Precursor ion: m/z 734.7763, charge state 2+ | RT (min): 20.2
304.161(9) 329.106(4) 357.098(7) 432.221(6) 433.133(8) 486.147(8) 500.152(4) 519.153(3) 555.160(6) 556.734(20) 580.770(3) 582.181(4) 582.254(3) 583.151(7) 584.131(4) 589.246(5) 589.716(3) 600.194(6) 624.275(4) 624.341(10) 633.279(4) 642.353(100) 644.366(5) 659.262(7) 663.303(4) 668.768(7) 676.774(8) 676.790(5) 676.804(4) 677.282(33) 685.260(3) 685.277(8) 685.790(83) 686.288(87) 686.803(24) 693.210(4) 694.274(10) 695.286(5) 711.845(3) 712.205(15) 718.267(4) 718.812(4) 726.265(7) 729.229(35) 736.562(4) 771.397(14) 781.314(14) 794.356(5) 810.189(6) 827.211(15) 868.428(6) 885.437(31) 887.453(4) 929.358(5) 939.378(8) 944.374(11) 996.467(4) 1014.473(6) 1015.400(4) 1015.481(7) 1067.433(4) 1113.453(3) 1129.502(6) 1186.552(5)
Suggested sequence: DS(+79.97)GDENEPIQER - confident
Modified residues: phosphorylation on S2; Chemical formula: C54H86N17O29P; Calculated mass: 1467.5515 Da; Error: -9.2 ppm; Backbone bonds with an ion: 9 of 11; Taxon: Homo sapiens; Neutral mass: 1467.538 Da; Residues the ladder does not order: P8-I9, E11-R12
Assigned peaks:
304.161(9) [y2] 329.106(4) [?] 357.098(7) [b4-H3PO4] 432.221(6) [y3] 433.133(8) [?] 486.147(8) [b5-H3PO4] 500.152(4) [?] 519.153(3) [?] 555.160(6) [?] 556.734(20) [?] 580.770(3) [?] 582.181(4) [?] 582.254(3) [?] 583.151(7) [?] 584.131(4) [b5] 589.246(5) [?] 589.716(3) [?] 600.194(6) [b6-H3PO4] 624.275(4) [?] 624.341(10) [y5-H2O] 633.279(4) [?] 642.353(100) [y5] 644.366(5) [?] 659.262(7) [?] 663.303(4) [?] 668.768(7) [y11-NH3^2] 676.774(8) [?] 676.790(5) [?] 676.804(4) [?] 677.282(33) [y11^2] 685.260(3) [?] 685.277(8) [?] 685.790(83) [parent-H3PO4^2] 686.288(87) [parent-H3PO4^2 isotope] 686.803(24) [?] 693.210(4) [?] 694.274(10) [?] 695.286(5) [?] 711.845(3) [?] 712.205(15) [?] 718.267(4) [?] 718.812(4) [?] 726.265(7) [parent-NH3^2] 729.229(35) [b7-H3PO4] 736.562(4) [?] 771.397(14) [y6] 781.314(14) [?] 794.356(5) [?] 810.189(6) [b7-NH3] 827.211(15) [b7] 868.428(6) [y7-NH3] 885.437(31) [y7] 887.453(4) [?] 929.358(5) [?] 939.378(8) [b9-H3PO4] 944.374(11) [?] 996.467(4) [y8-H2O] 1014.473(6) [y8] 1015.400(4) [?] 1015.481(7) [y8 isotope] 1067.433(4) [b10-H3PO4] 1113.453(3) [?] 1129.502(6) [y9] 1186.552(5) [y10]

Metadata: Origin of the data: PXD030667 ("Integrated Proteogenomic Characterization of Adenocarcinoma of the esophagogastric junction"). Origin (species): Homo sapiens. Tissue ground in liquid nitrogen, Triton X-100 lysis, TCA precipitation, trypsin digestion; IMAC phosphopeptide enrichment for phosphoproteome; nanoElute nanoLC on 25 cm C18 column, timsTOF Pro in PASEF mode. The digestion used trypsin.